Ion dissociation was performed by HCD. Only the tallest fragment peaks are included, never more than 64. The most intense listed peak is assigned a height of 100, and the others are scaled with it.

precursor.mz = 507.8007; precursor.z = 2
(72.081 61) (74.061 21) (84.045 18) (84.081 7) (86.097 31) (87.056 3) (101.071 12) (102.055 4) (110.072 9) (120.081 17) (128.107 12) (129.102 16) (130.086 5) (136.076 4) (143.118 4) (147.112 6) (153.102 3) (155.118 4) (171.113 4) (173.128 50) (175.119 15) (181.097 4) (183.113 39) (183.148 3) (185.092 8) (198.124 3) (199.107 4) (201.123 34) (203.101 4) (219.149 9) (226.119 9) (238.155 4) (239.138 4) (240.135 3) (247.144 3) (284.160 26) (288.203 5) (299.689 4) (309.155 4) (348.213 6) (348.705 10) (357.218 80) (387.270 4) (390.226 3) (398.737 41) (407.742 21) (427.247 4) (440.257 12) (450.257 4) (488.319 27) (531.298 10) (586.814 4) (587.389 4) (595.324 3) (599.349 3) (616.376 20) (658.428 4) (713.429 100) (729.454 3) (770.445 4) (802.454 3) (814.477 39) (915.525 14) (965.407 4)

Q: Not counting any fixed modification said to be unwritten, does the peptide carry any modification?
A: No reportable modification.

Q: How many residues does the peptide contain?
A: The peptide is 9 residues long.

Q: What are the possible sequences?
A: VTTPQTVLR (0.99)

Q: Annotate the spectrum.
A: 175.119 y1 | 288.203 y2 | 387.270 y3 | 488.319 y4 | 616.376 y5 | 713.429 y6 | 357.218 y6²⁺ | 814.477 y7 | 407.742 y7²⁺ | 915.525 y8 | 201.123 b2 | 599.349 y5-NH3 | 299.689 y5-H2O²⁺ | 348.213 y6-H2O²⁺ | 348.705 y6-NH3²⁺ | 398.737 y7-H2O²⁺ | 183.113 b2-H2O | 284.160 b3-H2O | 173.128 a2 | 171.113 int TP-CO | 181.097 int TP-H2O | 185.092 int TT-H2O | 198.124 int PQ-CO | 199.107 int TP | 203.101 int TT | 226.119 int PQ | 72.081 V immonium | 74.061 T immonium | 84.045 Q-NH3 immonium | 86.097 L/I immonium | 101.071 Q immonium

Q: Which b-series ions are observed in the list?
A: b2.

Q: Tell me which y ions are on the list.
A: y1, y2, y3, y4, y5, y6, y7 and y8.

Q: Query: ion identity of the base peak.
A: At m/z 713.429 the ion is y6, which denotes the last 6 residues (PQTVLR), charge 1+.

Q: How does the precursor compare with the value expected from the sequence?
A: The calculated value is m/z 507.8007, and the resulting error is -0.1 ppm.